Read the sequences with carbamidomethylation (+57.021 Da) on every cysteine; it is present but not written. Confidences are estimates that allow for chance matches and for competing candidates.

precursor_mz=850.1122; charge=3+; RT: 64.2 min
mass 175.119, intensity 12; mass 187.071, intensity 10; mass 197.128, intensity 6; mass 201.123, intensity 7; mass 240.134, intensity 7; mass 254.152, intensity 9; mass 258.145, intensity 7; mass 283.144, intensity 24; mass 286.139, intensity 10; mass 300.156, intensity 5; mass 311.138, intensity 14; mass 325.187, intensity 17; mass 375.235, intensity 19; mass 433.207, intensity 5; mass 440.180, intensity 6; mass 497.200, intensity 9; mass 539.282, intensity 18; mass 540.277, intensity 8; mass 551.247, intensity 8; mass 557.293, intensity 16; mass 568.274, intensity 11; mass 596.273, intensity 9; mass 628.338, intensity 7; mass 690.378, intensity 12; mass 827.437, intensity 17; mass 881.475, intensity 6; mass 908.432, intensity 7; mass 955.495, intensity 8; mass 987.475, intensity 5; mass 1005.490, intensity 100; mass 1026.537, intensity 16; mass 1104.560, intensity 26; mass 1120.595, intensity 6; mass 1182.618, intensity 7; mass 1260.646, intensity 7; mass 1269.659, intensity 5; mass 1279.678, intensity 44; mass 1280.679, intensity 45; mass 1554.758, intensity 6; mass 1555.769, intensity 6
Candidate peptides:
1. EGIKEPVQIGSMPGVAQHSLDSLR - 0.99
PTMs: none | Chemical formula: C109H182N32O36S | Calculated monoisotopic mass: 2547.3115 Da | Mass error: +1.3 ppm | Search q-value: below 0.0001 | Measured neutral mass: 2547.315 Da
What each peak is: 175.119 -> y1, 187.071 -> b2, 240.134 -> internal-IGS-H2O, 254.152 -> internal-PGV, 258.145 -> internal-IGS, 300.156 -> b3, 325.187 -> internal-PVQ, 375.235 -> y3, 539.282 -> b5-H2O, 557.293 -> b5, 690.378 -> y6, 827.437 -> y7, 881.475 -> b8, 955.495 -> y8, 1026.537 -> y9, 1120.595 -> b11-H2O, 1182.618 -> y11, 1269.659 -> b12, 1279.678 -> y12, 1280.679 -> y12 iso1, 1554.758 -> y15, 1555.769 -> y15 iso1
Likely co-fragmented peptide: YFEGVVPPAAEYTEK [z=2] - 311.138 -> b2, 440.180 -> b3, 497.200 -> b4, 596.273 -> b5, 908.432 -> y8, 1005.490 -> y9, 1104.560 -> y10, 1260.646 -> y12

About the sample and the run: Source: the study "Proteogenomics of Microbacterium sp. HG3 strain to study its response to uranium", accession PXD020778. Sample organism: Microbacterium sp. Proteins were proteolysed with trypsin. Instrument | Q Exactive HF.